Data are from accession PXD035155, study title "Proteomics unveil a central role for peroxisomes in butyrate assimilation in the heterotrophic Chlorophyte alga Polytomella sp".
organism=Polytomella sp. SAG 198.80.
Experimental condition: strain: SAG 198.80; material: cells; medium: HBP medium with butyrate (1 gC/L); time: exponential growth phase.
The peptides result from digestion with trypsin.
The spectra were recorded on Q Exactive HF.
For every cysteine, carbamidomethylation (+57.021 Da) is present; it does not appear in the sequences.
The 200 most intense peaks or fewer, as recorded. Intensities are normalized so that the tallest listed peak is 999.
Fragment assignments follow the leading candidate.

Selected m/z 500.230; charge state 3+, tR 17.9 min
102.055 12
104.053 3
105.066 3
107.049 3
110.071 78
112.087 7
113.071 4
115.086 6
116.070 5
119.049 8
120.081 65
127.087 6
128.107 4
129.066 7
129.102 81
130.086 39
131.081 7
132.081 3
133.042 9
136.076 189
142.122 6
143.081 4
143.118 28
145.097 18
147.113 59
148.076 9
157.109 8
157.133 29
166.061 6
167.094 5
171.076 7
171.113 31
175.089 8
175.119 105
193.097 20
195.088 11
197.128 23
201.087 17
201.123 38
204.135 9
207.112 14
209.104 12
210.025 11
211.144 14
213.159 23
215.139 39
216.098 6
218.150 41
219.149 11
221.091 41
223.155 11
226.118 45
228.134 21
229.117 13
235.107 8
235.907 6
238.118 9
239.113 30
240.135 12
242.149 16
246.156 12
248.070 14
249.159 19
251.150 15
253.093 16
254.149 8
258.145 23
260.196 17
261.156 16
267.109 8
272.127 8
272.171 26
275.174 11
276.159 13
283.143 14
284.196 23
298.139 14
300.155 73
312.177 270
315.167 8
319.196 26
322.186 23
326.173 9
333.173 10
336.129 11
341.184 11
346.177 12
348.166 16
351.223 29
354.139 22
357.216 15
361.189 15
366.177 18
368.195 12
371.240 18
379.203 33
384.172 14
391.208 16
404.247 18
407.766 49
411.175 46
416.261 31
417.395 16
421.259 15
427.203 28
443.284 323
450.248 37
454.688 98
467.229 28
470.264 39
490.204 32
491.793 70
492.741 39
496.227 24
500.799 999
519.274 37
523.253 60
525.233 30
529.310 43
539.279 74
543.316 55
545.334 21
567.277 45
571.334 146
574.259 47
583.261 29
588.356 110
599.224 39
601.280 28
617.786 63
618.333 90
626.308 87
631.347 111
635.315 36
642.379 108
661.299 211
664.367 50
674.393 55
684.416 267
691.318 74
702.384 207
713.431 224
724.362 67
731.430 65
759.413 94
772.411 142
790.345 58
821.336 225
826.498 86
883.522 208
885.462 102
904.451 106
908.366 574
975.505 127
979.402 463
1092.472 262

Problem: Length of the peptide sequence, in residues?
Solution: 13 amino acid residues.

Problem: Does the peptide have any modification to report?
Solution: Nope.

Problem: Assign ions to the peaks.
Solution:
175.119	y1
312.177	y2
427.203	y3
661.299	y5
821.336	y6
411.175	y6(2+)
908.366	y7
454.688	y7(2+)
979.402	y8
490.204	y8(2+)
1092.472	y9
221.091	b2
157.109	y1-H2O
193.097	a2
284.196	int VLA
110.071	immonium H
112.087	immonium R-NH3
120.081	immonium F
133.042	immonium C(cam)
136.076	immonium Y

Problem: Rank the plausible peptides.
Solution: YGSVLASCSFDHR 0.99

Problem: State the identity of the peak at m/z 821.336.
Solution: At m/z 821.336 the ion is y6, which denotes the last 6 residues (CSFDHR), charge 1+.

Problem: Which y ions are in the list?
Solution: y1, y2, y3, y5, y6, y7, y8 and y9.

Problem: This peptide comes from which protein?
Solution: Protein transport protein SEC13 (PPAR00522_LOCUS17943, A0A7S0YNX3, Polytomella parva), residues 68 to 80.

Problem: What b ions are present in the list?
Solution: b2.